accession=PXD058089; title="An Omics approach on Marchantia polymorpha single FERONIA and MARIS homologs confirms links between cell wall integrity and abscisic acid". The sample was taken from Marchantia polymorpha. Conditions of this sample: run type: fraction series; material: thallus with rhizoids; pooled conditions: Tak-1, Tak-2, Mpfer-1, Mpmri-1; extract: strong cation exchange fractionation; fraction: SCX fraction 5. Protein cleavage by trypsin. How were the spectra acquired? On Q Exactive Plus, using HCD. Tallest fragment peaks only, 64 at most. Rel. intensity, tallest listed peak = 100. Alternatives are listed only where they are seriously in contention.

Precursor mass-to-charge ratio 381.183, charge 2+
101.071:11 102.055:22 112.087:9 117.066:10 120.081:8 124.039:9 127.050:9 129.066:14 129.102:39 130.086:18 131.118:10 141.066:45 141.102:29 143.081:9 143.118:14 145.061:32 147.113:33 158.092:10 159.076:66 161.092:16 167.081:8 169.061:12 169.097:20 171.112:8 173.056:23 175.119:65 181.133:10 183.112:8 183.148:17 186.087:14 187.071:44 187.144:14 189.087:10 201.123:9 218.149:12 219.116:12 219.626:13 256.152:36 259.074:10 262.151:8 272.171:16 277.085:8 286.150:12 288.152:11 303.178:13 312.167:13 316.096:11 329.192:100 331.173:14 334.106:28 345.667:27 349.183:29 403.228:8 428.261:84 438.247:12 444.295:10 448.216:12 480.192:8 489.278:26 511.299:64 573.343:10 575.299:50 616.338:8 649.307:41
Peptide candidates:
  GEM[Oxidation]VGPR (prob. 0.99)
PTMs: oxidation on M3
Molecular formula: C30H52N10O11S
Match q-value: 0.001
Order not shown by the fragments: G1-E2
Peak labels:
m/z 175.119: y1
m/z 272.171: y2
m/z 329.192: y3
m/z 428.261: y4
m/z 575.299: y5
m/z 288.152: y5++
m/z 187.071: b2
m/z 334.106: b3
m/z 158.092: y1-NH3
m/z 312.167: y3-NH3
m/z 511.299: y5-CH4SO
m/z 256.152: y5-CH4SO++
m/z 169.061: b2-H2O
m/z 316.096: b3-H2O
m/z 159.076: a2
m/z 349.183: prec-CH4SO++
m/z 102.055: immonium E
m/z 112.087: immonium R-NH3